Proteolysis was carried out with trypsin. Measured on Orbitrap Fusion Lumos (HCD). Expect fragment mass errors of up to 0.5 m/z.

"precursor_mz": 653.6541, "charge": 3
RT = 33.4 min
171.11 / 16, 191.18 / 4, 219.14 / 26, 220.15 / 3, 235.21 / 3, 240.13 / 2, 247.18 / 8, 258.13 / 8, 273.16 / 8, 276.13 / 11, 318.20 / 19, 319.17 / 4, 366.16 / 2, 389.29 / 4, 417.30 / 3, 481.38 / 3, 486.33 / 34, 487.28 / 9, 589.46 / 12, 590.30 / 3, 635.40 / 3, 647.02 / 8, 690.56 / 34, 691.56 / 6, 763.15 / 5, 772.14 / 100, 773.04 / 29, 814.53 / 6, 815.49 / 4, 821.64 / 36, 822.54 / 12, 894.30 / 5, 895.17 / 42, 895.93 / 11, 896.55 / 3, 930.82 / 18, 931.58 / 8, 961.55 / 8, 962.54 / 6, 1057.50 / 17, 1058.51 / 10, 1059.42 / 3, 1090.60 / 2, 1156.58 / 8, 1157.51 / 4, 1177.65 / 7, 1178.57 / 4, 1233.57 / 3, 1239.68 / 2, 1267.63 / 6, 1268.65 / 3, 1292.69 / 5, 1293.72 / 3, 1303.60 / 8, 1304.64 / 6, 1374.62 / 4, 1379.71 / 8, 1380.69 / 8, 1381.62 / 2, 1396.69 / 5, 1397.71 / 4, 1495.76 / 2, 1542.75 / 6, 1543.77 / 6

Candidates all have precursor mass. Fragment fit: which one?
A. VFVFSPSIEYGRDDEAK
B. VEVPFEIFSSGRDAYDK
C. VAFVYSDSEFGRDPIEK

Chosen: C (VAFVYSDSEFGRDPIEK). b and y ions that find a matching peak: 5 for A, 3 for B and 21 for C.

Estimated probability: 0.99
Marked peaks: b2+ = 171.11, y2-H2O+ = 258.13, y2+ = 276.13, b3+ = 318.20, y3+ = 389.29, b4+ = 417.30, y8++ = 481.38, y4+ = 486.33, y4+ iso1 = 487.28, y10++ = 589.46, y11++ = 647.02, y12++ = 690.56, y13++ = 772.14, y7+ = 814.53, y14++ = 821.64, y15++ = 895.17, y16++ = 930.82, y8+ = 961.55, y8+ iso1 = 962.54, y9+ = 1090.60, y10+ = 1177.65, y10+ iso1 = 1178.57, y11+ = 1292.69, y11+ iso1 = 1293.72, y12+ = 1379.71, y12+ iso1 = 1380.69, y13+ = 1542.75, y13+ iso1 = 1543.77